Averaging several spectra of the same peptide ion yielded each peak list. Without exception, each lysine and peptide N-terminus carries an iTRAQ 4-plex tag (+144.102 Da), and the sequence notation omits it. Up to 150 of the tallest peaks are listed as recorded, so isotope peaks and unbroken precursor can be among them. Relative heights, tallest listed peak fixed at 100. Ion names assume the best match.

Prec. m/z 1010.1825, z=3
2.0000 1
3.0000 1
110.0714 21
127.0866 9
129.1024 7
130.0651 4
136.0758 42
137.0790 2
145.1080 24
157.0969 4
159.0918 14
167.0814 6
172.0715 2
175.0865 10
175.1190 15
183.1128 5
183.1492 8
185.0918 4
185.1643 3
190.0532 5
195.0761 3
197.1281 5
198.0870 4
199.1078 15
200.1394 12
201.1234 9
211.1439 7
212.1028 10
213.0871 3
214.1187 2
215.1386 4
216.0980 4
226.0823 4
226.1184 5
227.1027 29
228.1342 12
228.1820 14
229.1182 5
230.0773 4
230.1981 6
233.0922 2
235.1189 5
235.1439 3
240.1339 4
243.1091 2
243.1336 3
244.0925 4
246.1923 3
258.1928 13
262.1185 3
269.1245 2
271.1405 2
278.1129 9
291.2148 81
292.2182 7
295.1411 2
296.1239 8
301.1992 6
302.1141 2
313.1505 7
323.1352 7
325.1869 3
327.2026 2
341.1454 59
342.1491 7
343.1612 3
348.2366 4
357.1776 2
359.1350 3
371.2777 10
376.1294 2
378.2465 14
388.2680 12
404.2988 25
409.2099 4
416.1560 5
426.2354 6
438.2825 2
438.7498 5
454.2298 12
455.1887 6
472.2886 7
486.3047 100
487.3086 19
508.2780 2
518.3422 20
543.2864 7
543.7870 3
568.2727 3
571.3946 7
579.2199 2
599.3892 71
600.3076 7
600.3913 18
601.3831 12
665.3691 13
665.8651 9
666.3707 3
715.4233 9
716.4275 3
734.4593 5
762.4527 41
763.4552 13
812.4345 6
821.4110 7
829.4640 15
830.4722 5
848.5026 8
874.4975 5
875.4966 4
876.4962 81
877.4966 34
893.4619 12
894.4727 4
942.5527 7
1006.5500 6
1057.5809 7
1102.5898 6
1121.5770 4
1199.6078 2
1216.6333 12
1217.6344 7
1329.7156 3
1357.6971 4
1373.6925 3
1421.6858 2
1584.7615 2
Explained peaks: 291.2148 -> y1 | 404.2988 -> y2 | 518.3422 -> y3 | 893.4619 -> y6 | 1006.5500 -> y7 | 1121.5770 -> y8 | 258.1928 -> b1 | 371.2777 -> b2 | 486.3047 -> b3 | 599.3892 -> b4 | 762.4527 -> b5 | 876.4962 -> b6 | 1102.5898 -> b8 | 1216.6333 -> b9 | 1329.7156 -> b10 | 601.3831 -> y4-CH4SO | 715.4233 -> y5-CH4SO | 829.4640 -> y6-CH4SO | 942.5527 -> y7-CH4SO | 1057.5809 -> y8-CH4SO | 1373.6925 -> y11-CH4SO | 1199.6078 -> b9-NH3 | 230.1981 -> a1 | 571.3946 -> a4 | 734.4593 -> a5 | 848.5026 -> a6 | 199.1078 -> PE-CO internal | 200.1394 -> NI-CO internal | 201.1234 -> ID-CO internal | 212.1028 -> NP internal | 216.0980 -> EN-CO internal | 226.0823 -> EN-H2O internal | 227.1027 -> PE internal | 228.1342 -> NI internal | 229.1182 -> ID internal | 244.0925 -> EN internal | 278.1129 -> YN internal | 323.1352 -> NPE-H2O internal | 327.2026 -> NIV internal | 341.1454 -> NPE internal | 343.1612 -> DIN internal | 357.1776 -> ENI internal | 376.1294 -> NNM(ox) internal | 454.2298 -> PENI internal | 455.1887 -> NPEN internal | 136.0758 -> immonium Y | 159.0918 -> immonium W | 145.1080 -> whole tag | 137.0790 -> immonium Y M+1 | 292.2182 -> y1 M+1 | 342.1491 -> NPE internal M+1 | 487.3086 -> b3 M+1 | 600.3913 -> b4 M+1 | 716.4275 -> y5-CH4SO M+1 | 763.4552 -> b5 M+1 | 830.4722 -> y6-CH4SO M+1 | 877.4966 -> b6 M+1 | 894.4727 -> y6 M+1 | 1217.6344 -> b9 M+1
Candidates, best first:
1) LIDIYNPENIVYGGW(ox)DINNM(ox)NLK	0.99
Elemental formula: C131[13C]6H210N32[15N]2O41S | Calculated monoisotopic mass: 3027.5255 Da | Intensity explained: 73% | Bond coverage: 15 of 22 | Protein's organism: Plasmodium falciparum | Order not shown by the fragments: P7-E8, V11-W15, N18-M20

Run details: The sample was taken from Plasmodium falciparum. Fragmentation was done with HCD.